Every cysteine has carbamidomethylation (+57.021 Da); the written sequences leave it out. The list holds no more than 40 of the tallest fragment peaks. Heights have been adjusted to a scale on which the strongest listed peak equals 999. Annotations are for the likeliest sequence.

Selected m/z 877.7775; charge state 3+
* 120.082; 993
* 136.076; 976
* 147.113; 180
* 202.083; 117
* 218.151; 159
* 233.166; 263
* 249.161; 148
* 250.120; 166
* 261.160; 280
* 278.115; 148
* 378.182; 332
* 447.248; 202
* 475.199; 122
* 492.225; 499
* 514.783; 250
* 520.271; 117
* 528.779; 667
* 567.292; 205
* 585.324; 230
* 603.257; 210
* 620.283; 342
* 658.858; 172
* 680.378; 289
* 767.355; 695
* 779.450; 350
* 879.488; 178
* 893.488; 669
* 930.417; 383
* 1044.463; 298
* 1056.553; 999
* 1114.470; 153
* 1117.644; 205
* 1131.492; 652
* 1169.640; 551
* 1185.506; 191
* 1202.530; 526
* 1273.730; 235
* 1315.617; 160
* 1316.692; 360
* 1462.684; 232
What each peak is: y1 +K (147.113) | y2 +A (218.151) | y3 +C (378.182) | y4 +N (492.225) | y5 +Q (620.283) | y6 +F (767.355) | y7 +Y (930.417) | y8 +N (1044.463) | y9 +S (1131.492) | y10 +A (1202.530) | y11 +L (1315.617) | y12 +F (1462.684) | b5 (567.292) | b6 +L (680.378) | b7 +V (779.450) | b8 +N (893.488) | b8++ (447.248) | b9 +Y (1056.553) | b9++ (528.779) | b10 +I (1169.640) | b10++ (585.324) | b11++ +F (658.858) | y4-NH3 (475.199) | y5-NH3 (603.257) | y9-NH3 (1114.470) | y10-NH3 (1185.506) | b9-NH3++ (520.271) | int SN (202.083) | int IF-CO (233.166) | int NY-CO (250.120) | int IF (261.160) | int NY (278.115) | immonium F (120.082) | immonium Y (136.076)
Peptide candidates:
1. TLSHQLVNYIFLASNYFQNCAK (very high)
Modifications: only the fixed ones
Elemental formula: C120H179N31O34S
Calculated mass: 2630.2951 Da
Error: +5.9 ppm
Bonds covered: 17 of 21
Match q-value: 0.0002

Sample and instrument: Digest: trypsin. The instrument in this experiment was Q Exactive HF-X; ions were fragmented by HCD.